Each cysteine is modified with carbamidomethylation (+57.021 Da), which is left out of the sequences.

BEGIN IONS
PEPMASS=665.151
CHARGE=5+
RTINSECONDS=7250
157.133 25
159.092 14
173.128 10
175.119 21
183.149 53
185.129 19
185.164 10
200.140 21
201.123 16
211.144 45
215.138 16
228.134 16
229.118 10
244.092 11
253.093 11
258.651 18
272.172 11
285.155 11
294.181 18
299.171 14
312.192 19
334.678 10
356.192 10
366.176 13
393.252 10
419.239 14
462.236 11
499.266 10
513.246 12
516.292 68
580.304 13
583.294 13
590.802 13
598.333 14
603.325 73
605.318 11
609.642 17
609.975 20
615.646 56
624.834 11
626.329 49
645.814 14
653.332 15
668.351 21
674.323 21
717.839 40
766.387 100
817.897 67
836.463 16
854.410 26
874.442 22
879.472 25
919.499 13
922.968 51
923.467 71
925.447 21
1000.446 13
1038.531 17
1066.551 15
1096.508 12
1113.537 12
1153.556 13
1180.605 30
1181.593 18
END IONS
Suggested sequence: FLDHLPLTENIALPLTVSGHDLAGEHENLR (very high)
PTMs: none
Cleavages seen: 18 of 29
Precursor neutral mass: 3320.719 Da
Annotated peaks: y17²⁺ isotope = 923.47, y15²⁺ = 817.90, y17³⁺ = 615.65, y17²⁺ = 922.97, b5 = 626.33, y13²⁺ = 717.84, b10 = 1180.61, y7 = 854.41, y16²⁺ = 874.44, y12²⁺ = 674.32, y1 = 175.12, y5 = 668.35, y8 = 925.45, PLT internal = 312.19, PLT-H2O internal = 294.18, y9 = 1038.53, b7 = 836.46, y18³⁺ = 653.33, b9 = 1066.55, a5 = 598.33, y11²⁺ = 645.81, NIA internal = 299.17, y16³⁺ = 583.29, b8-H2O = 919.50, LDH internal = 366.18, b10²⁺ = 590.80, y10 = 1153.56, b4 = 513.25, y5²⁺ = 334.68
Likely interfering peptide: GLNAQWTDGGLLYSPPFR [z=3] - b3 = 285.16, b4 = 356.19, y3 = 419.24, y4 = 516.29, y5 = 603.33, y6 = 766.39, y7 = 879.47, b10 = 1000.45, b11 = 1113.54

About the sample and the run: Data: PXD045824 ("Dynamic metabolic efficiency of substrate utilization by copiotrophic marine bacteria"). The study's record names Alteromonas macleodii and Ruegeria pomeroyi DSS-3. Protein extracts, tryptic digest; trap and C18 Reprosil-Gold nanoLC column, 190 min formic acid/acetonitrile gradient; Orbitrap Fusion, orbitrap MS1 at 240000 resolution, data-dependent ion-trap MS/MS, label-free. The sample: strain: DSS-3; material: cells; medium: acetate. Enzyme used for proteolysis: trypsin. Instrument = Orbitrap Fusion.